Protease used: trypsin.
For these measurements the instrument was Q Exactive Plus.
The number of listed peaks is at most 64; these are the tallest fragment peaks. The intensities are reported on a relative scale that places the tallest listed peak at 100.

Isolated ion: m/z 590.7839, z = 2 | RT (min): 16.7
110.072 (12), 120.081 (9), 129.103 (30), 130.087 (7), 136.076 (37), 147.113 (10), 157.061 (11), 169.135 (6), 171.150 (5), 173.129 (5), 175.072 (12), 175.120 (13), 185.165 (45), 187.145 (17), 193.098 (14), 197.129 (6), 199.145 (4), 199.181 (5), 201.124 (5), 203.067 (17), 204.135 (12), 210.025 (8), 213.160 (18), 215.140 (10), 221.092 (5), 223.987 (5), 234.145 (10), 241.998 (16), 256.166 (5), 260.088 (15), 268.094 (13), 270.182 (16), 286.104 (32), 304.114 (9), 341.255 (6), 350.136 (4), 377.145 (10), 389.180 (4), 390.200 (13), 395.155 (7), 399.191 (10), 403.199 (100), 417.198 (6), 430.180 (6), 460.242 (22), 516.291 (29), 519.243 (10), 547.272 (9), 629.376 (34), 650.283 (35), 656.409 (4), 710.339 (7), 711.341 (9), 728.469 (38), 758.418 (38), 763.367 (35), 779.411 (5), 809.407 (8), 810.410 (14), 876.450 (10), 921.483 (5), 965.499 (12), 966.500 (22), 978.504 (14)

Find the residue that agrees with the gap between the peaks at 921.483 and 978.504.
The interval measures 57.021 and matches glycine (G), residue mass 57.021.

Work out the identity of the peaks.
175.120: y1 +R; 516.291: y4 +LNN; 629.376: y5 +I; 758.418: y6 +E; 921.483: y7 +Y; 978.504: y8 +G; 547.272: y9^2 +D; 203.067: b2 +SD; 260.088: b3 +G; 175.072: a2; 350.136: int GYE; 136.076: immonium Y

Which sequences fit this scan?
SDGYEILNNR [99%]
Probable co-eluting peptide: DSTLIMEGEGK (2+), giving 147.113: y1; 204.135: y2; 304.114: b3; 390.200: y4; 417.198: b4; 519.243: y5; 650.283: y6; 763.367: y7; 876.450: y8